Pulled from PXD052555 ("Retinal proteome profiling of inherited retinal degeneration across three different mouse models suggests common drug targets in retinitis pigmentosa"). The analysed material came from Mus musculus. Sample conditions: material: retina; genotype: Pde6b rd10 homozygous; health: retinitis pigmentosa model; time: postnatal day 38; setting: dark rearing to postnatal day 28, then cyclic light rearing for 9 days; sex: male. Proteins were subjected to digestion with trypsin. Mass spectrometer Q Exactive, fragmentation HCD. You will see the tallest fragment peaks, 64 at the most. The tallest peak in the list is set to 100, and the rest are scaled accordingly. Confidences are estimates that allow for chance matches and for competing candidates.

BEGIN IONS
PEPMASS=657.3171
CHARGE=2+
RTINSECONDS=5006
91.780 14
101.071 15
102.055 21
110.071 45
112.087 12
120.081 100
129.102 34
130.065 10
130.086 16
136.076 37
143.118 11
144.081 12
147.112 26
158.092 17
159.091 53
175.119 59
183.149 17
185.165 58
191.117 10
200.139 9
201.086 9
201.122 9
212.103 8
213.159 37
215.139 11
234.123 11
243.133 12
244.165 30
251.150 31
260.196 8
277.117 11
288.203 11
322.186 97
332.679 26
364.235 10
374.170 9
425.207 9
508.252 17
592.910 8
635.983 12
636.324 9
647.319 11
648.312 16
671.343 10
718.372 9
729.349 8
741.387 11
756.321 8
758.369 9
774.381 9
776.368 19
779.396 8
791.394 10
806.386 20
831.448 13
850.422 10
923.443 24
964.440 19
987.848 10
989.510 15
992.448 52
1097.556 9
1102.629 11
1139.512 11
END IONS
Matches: {"(pyro)-QYVFERGEFR": "very strong"}
Modified residues: cyclisation to pyroglutamate on the N-terminus | Formula: C61H84N16O17 | Monoisotopic mass: 1312.6200 Da | Precursor error: -0.3 ppm | Explained intensity: 45% | Protein's organism: Mus musculus | Stretches of unproven order: Q1-V3, F4-E5, G7-E8
What each peak is:
- 101.071: imm Q
- 102.055: imm E
- 112.087: imm R-NH3
- 120.081: imm F
- 136.076: imm Y
- 158.092: y(1)-NH3
- 175.119: y(1)
- 277.117: FE internal
- 322.186: y(2)
- 332.679: y(5)^2
- 374.170: b(3)
- 508.252: y(4)
- 647.319: y(5)-NH3
- 648.312: precursor-H2O^2
- 776.368: y(6)-NH3
- 806.386: b(6)
- 923.443: y(7)-NH3
- 992.448: b(8)
- 1139.512: b(9)